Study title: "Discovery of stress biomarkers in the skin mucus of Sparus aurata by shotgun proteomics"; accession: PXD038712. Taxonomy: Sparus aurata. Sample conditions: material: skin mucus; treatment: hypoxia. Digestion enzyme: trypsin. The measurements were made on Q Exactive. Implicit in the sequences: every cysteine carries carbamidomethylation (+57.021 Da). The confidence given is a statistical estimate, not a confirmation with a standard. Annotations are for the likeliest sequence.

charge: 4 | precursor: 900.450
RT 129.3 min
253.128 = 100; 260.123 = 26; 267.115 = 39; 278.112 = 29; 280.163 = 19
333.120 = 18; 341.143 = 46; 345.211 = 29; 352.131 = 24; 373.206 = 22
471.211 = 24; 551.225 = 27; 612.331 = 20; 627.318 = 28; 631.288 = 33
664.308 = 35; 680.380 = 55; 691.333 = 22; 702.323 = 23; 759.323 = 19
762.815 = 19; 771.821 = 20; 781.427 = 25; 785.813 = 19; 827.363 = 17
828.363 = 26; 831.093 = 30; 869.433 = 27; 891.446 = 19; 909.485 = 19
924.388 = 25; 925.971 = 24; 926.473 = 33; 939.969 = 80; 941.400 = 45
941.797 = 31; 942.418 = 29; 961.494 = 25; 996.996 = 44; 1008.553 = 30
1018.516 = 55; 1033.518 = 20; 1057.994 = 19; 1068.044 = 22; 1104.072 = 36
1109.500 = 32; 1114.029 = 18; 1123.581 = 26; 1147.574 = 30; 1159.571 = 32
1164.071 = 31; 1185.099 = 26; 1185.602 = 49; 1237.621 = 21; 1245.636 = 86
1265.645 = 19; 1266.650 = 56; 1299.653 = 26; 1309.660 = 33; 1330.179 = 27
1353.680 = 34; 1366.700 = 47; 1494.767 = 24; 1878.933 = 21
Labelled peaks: 691.333 [y7], 759.323 [b8-H2O], 869.433 [y17^2], 925.971 [y18^2], 926.473 [y18^2 isotope], 961.494 [y19^2], 1018.516 [y20^2], 1033.518 [y11], 1068.044 [y21^2], 1185.099 [y23^2], 1185.602 [y23^2 isotope], 1366.700 [y14]
Possible peptides:
#1 SNGTNTTTPQDIYAVNAISFHPVHGTLATVGSDGR | 0.90
Mods: none | Elemental formula: C154H240N46O54 | Monoisotopic mass: 3597.7448 Da | Source protein: Rae1 protein homolog (RAE1, A0A671TL94) | Measured neutral mass: 3597.771 Da